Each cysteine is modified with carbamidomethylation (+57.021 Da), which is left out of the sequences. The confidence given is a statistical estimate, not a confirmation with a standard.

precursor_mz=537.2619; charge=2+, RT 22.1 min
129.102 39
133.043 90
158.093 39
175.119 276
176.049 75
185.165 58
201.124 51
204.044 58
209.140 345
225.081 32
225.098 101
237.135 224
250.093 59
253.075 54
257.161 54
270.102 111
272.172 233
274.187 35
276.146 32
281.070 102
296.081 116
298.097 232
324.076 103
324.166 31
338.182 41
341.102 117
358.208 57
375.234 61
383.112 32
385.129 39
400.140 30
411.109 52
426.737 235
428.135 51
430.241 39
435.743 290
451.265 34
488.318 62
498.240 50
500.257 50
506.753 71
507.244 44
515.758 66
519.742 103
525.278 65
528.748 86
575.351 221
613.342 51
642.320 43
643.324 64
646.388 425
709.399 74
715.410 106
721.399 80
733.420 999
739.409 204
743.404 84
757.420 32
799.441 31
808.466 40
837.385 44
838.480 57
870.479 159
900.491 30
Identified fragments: y_1+ +R (175.119), y_2+ +V (274.187), y_3+ +T (375.234), y_4+ +L (488.318), y_5+ +S (575.351), y_6+ +A (646.388), y_7+ +S (733.420), y_8+ +H (870.479), y_8++ (435.743), b_1+ +(+43.01)-C (204.044), b_2+ +H (341.102), b_3+ +S (428.135), y_1-NH3+ (158.093), y_2-NH3+ (257.161), y_3-NH3+ (358.208), y_7-H2O+ (715.410), y_8-H2O++ (426.737), a_1+ (176.049), a_3+ (400.140), precursor-NH3++ (528.748), SL internal (201.124), HS internal (225.098), Imm-C(cam) (133.043)
ID: (+43.01)-CHSASLTVR
Match probability: 99%
Alternatives: none
Elemental formula: C42H72N16O15S
Theoretical neutral mass: 1072.5084 Da
Intensity explained: 53%
Bond coverage: 8 of 8
From protein: Non-POU domain-containing octamer-binding protein (NONO, Q15233)
Residues: 145-153
Measured neutral mass: 1072.509 Da

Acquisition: The sample material stems from Homo sapiens. The data were collected using HCD fragmentation.